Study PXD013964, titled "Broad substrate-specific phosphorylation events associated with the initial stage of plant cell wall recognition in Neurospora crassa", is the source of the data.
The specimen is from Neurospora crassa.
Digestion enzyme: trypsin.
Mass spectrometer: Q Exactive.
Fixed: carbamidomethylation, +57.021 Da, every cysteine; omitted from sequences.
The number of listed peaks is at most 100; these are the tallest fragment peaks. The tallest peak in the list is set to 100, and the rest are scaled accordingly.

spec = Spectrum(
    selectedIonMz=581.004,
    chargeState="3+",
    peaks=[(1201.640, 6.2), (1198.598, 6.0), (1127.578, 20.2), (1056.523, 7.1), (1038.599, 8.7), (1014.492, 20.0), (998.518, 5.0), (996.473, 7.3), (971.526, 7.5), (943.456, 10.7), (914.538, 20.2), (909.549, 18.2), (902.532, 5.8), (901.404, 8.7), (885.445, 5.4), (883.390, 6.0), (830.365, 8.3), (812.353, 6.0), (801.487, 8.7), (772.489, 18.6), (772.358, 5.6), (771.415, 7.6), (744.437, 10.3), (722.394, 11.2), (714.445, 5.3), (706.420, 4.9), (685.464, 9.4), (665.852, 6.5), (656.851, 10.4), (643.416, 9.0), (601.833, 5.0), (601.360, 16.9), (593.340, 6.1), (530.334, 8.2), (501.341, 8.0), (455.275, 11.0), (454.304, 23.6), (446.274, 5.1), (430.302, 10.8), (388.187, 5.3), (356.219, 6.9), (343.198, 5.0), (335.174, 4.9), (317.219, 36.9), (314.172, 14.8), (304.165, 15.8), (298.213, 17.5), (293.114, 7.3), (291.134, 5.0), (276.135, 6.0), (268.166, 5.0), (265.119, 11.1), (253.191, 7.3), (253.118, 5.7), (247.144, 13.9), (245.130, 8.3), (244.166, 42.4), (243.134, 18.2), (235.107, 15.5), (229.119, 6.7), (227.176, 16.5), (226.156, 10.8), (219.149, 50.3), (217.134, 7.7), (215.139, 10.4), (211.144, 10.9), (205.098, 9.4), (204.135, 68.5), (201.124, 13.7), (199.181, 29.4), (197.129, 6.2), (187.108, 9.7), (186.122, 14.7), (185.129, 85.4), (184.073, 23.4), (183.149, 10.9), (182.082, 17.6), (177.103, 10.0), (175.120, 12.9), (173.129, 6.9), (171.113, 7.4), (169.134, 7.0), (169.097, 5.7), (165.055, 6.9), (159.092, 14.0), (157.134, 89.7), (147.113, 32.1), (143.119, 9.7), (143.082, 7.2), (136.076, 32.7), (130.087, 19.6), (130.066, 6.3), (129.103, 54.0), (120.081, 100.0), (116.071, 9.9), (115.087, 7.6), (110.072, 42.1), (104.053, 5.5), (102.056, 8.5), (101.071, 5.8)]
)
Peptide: IAILEYEHSALALLGK
How sure: 99%
Other candidates: none in contention
Formula: C81H133N19O23; Explained intensity: 44%; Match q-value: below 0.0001; Source protein: Nucleoporin NUP188 (NCU00199, Q7RXM6); Residues the ladder does not order: I1-A2
Peak annotations:
  157.134 a2
  185.129 b2
  204.135 y2
  129.103 y1-H2O
  110.072 immonium H
  317.219 y3
  136.076 immonium Y
  147.113 y1
  1127.578 b10
  130.087 y1-NH3
  772.489 y8
  909.549 y9
  298.213 b3
  186.122 y2-H2O
  722.394 y13(2+)
  455.275 y9(2+)
  430.302 y4
  656.851 y12-H2O(2+)
  187.108 y2-NH3
  685.464 y7
  1038.599 y10
  102.056 immonium E
  501.341 y5
  1056.523 b9
  356.219 int ILE
  665.852 y12(2+)
  1201.640 y11
  446.274 y9-H2O(2+)
  343.198 int SALA